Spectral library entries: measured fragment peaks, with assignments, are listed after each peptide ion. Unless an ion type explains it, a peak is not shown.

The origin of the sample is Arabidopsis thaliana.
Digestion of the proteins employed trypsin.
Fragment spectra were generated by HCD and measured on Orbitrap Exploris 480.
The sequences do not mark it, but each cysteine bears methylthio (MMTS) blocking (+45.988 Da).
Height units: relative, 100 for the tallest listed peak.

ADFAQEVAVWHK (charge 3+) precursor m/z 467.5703
120.081 100 <immonium F> | 640.359 37 <y5> | 470.253 36 <y3> | 284.173 35 <y2> | 868.471 33 <y7> | 159.077 31 <a2> | 187.072 29 <b2> | 147.113 24 <y1> |
739.427 21 <y6> | 569.322 17 <y4> | 490.258 17 <y8-NH3(2+)> | 489.763 16 <y8-H2O(2+)> | 266.162 16 <y2-H2O> | 129.103 14 <y1-H2O> | 334.140 11 <b3> | 534.285 11 <y9(2+)> |
979.503 10 <y8-NH3> | 130.087 10 <y1-NH3> | 329.146 9 <int AQE> | 996.527 9 <y8> | 159.092 7 <immonium W> | 347.173 7 <int FAQ> | 850.463 6 <y7-H2O> | 1067.568 6 <y9> |
476.215 6 <int FAQE> | 423.214 5 <int VWH> | 494.254 5 <int AVWH> | 405.179 5 <b4>
How sure: firm, 99%

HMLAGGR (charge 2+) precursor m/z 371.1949
604.325 100 <y6> | 473.284 98 <y5> | 269.108 39 <b2> | 360.200 25 <y4> | 241.113 15 <a2> | 364.181 12 <b3-H2O> | 272.136 12 <y3-NH3> | 343.173 10 <y4-NH3> |
175.119 9 <y1> | 158.093 8 <y1-NH3> | 289.163 6 <y3> | 456.257 5 <y5-NH3> | 217.138 5 <int ML-CO> | 245.133 4 <int ML> | 215.115 4 <y2-NH3> | 362.191 4 <prec-H2O(2+)> |
587.298 4 <y6-NH3> | 382.192 3 <b3> | 453.229 2 <b4> | 316.171 1 <int MLA> | 185.129 1 <int LA>
How sure: firm, 99%

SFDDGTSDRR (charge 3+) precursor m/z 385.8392
207.113 100 <a2> | 346.178 73 <y6(2+)> | 461.206 67 <y8(2+)> | 120.081 47 <immonium F> | 403.692 39 <y7(2+)> | 166.114 36 <y2(2+)> | 175.119 18 <y1> | 331.221 14 <y2> |
534.740 14 <y9(2+)> | 516.254 8 <y4-NH3> | 235.108 7 <b2> | 231.062 6 <int DD> | 203.067 6 <int SD> | 452.201 6 <y8-H2O(2+)> | 674.322 5 <y6-NH3> | 159.077 4 <int GT> |
185.056 4 <int SD-H2O> | 617.303 3 <y5-NH3> | 394.687 3 <y7-H2O(2+)> | 452.693 3 <y8-NH3(2+)> | 395.182 3 <y7-NH3(2+)> | 314.195 3 <y2-NH3> | 131.082 3 <int GT-CO> | 789.347 3 <y7-NH3> |
267.144 3 <y4(2+)> | 288.084 3 <int DDG> | 337.174 2 <y6-H2O(2+)> | 263.104 2 <int FD> | 274.104 2 <int DGT> | 361.134 2 <int DGTS>
How sure: firm, 99%

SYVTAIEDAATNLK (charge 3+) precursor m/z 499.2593
223.108 100 <a2> | 546.326 72 <y5> | 475.288 56 <y4> | 732.391 55 <y7> | 251.103 43 <b2> | 504.246 42 <b5-H2O> | 861.432 34 <y8> | 617.366 33 <y6> |
522.257 29 <b5> | 433.210 28 <b4-H2O> | 136.076 25 <immonium Y> | 374.241 21 <y3> | 173.093 19 <int TA> | 129.103 16 <y1-H2O> | 350.172 15 <b3> | 254.151 15 <int VTA-H2O> |
260.198 14 <y2> | 227.067 14 <int ED-H2O> | 635.342 14 <b6> | 216.098 13 <int TN> | 159.077 13 <int DA-CO> | 528.314 12 <y5-H2O> | 183.113 11 <int VT-H2O> | 357.214 10 <y3-NH3> |
287.135 10 <int ATN> | 201.124 10 <int VT> | 843.426 10 <y8-H2O> | 173.129 10 <int VT-CO> | 187.072 9 <int DA> | 243.134 9 <int IE> | 245.077 9 <int ED> | 130.086 8 <y1-NH3> |
714.380 8 <y7-H2O> | 269.125 7 <int ATN-H2O> | 451.222 7 <b4> | 300.181 7 <y6-H2O(2+)> | 147.113 6 <y1> | 215.140 6 <int IE-CO> | 258.110 6 <int DAA> | 272.162 5 <int VTA> |
143.082 5 <int AA>
How sure: firm, 99%

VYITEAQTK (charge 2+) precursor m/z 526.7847
235.145 100 <a2> | 136.076 91 <immonium Y> | 677.348 74 <b6> | 790.432 74 <y7> | 263.140 51 <b2> | 447.257 20 <y4> | 953.497 19 <y8> | 576.300 18 <y5> |
249.161 11 <int YI-CO> | 248.161 10 <y2> | 376.221 8 <b3> | 772.422 8 <y7-H2O> | 430.195 7 <int TEAQ> | 231.098 6 <int TE> | 359.193 6 <y3-NH3> | 358.209 6 <b3-H2O> |
215.140 5 <int IT> | 302.135 5 <int TEA> | 659.338 5 <b6-H2O> | 415.219 5 <int ITEA> | 129.103 4 <y1-H2O> | 187.145 4 <int IT-CO> | 147.113 4 <y1> | 277.155 4 <int YI> |
200.103 3 <int AQ> | 558.289 3 <y5-H2O> | 326.172 3 <int ITE-H2O> | 230.151 3 <y2-H2O> | 329.147 2 <int EAQ> | 301.151 2 <int AQT> | 429.247 2 <y4-H2O> | 230.114 2 <int QT> |
197.129 2 <int IT-H2O> | 935.484 2 <y8-H2O> | 386.714 2 <y7-H2O(2+)> | 468.245 2 <y8-H2O(2+)> | 311.136 2 <int EAQ-H2O> | 130.087 2 <y1-NH3> | 213.088 2 <int TE-H2O> | 344.182 1 <int ITE> |
212.104 1 <int QT-H2O> | 430.231 1 <y4-NH3> | 203.103 1 <int TE-CO> | 284.125 1 <int TEA-H2O>
How sure: firm, 99%

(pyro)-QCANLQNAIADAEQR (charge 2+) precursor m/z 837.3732
689.323 100 <y6> | 987.488 92 <y9> | 559.201 86 <b5> | 446.117 73 <b4> | 802.407 59 <y7> | 873.446 54 <y8> | 503.258 51 <y4> | 1115.546 50 <y10> |
872.341 48 <b8> | 618.285 31 <y5> | 303.178 27 <y2> | 1098.521 23 <y10-NH3> | 186.088 22 <int AN> | 418.122 20 <a4> | 332.074 19 <b3> | 970.461 16 <y9-NH3> |
432.221 15 <y3> | 175.120 15 <y1> | 1228.629 14 <y11> | 670.234 13 <b6-NH3> | 531.208 11 <a5> | 855.319 9 <b8-NH3> | 801.308 7 <b7> | 784.278 7 <b7-NH3> |
299.172 7 <int ANL> | 427.231 6 <int ANLQ> | 356.194 6 <int NLQ> | 1097.543 5 <y10-H2O> | 242.151 5 <int LQ> | 314.147 5 <int QNA> | 672.299 5 <y6-NH3> | 549.272 5 <y10-H2O(2+)> |
158.093 5 <y1-NH3> | 286.152 4 <y2-NH3>
How sure: firm, 99%